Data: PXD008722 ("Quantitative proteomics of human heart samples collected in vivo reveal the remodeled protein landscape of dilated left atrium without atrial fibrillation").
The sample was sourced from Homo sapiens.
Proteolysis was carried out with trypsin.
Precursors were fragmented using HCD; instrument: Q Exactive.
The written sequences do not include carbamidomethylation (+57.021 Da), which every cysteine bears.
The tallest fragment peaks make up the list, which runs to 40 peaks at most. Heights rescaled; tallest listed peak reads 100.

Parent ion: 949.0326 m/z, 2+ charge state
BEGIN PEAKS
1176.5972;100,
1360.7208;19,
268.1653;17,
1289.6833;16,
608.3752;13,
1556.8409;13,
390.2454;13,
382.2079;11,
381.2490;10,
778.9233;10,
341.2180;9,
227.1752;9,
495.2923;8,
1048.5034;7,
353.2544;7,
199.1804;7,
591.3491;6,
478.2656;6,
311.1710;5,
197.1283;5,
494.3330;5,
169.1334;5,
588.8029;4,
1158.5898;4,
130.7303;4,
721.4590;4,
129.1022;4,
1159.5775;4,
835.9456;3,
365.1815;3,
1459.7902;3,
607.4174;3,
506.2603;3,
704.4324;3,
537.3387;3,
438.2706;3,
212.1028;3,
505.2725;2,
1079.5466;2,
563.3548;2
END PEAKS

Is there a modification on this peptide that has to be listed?
Negative.

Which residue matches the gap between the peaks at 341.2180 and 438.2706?
A difference of 97.0526 is observed; it matches proline (P), residue mass 97.0528.

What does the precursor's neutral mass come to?
1896.051 Da [(m/z − 1.00728) × 2].

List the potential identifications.
ILNPVAIPEGQFIDSRK (very strong, 99%)

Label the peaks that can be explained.
129.10 -> y1-H2O | 169.13 -> int PV-CO | 197.13 -> int PV | 199.18 -> a2 | 212.10 -> int NP | 227.18 -> b2 | 268.17 -> int PVA | 311.17 -> int NPV | 341.22 -> b3 | 381.25 -> int PVAI | 382.21 -> int NPVA | 390.25 -> y3 | 438.27 -> b4 | 505.27 -> y4 | 537.34 -> b5 | 588.80 -> y10 2+ | 591.35 -> b6-NH3 | 608.38 -> b6 | 704.43 -> b7-NH3 | 721.46 -> b7 | 778.92 -> y14 2+ | 835.95 -> y15 2+ | 1079.55 -> y9 | 1158.59 -> y10-H2O | 1159.58 -> y10-NH3 | 1176.60 -> y10 | 1289.68 -> y11 | 1360.72 -> y12 | 1459.79 -> y13 | 1556.84 -> y14

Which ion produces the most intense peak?
At m/z 1176.5972 the ion is y10, which denotes the last 10 residues (PEGQFIDSRK), charge 1+.

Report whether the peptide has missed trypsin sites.
The sequence shows 1: after R16.

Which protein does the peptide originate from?
Myosin-6 (MYH6, P13533), residues 726 to 742.

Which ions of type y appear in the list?
y3, y4, y9, y10, y11, y12, y13, y14 and y15.